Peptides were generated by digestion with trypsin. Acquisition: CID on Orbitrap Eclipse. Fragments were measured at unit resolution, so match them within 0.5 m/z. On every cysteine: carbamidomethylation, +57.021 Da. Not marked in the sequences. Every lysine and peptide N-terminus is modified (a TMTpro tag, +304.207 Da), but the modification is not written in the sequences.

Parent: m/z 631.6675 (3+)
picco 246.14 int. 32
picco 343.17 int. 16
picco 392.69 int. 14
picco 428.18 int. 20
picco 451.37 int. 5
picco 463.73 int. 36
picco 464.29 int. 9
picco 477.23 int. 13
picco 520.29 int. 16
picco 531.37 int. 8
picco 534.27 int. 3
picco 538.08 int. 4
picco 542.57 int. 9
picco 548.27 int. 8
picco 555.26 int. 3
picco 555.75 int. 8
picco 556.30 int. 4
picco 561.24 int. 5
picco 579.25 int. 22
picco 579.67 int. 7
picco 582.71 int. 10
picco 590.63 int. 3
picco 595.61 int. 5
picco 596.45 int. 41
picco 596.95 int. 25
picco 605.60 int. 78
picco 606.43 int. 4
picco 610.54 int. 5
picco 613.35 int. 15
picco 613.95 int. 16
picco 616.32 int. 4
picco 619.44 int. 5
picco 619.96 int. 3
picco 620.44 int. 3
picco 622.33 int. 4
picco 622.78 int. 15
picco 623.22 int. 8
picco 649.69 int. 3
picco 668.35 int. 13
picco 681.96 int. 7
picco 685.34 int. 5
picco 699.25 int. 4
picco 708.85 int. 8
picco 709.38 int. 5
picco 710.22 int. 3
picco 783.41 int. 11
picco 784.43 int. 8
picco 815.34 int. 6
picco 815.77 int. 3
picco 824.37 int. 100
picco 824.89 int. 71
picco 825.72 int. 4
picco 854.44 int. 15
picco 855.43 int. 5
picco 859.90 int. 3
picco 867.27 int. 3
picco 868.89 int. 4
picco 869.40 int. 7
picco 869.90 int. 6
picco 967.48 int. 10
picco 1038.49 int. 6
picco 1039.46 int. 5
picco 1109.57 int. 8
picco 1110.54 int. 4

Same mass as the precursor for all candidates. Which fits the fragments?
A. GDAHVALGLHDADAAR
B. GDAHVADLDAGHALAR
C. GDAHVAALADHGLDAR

(C)

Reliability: 99%
Matched peaks: {"246.14": "y2+", "343.17": "y3-H2O+ or b4++", "428.18": "y8++ or b6++", "463.73": "b7++", "477.23": "b2+", "531.37": "y5+", "548.27": "b3+", "555.26": "y11++", "613.35": "b10++", "668.35": "y6+", "681.96": "b11++", "685.34": "b4+", "708.85": "y14++", "783.41": "y7+", "824.37": "b14++", "854.44": "y8+", "859.90": "b15++", "967.48": "y9+", "1038.49": "y10+", "1109.57": "y11+"}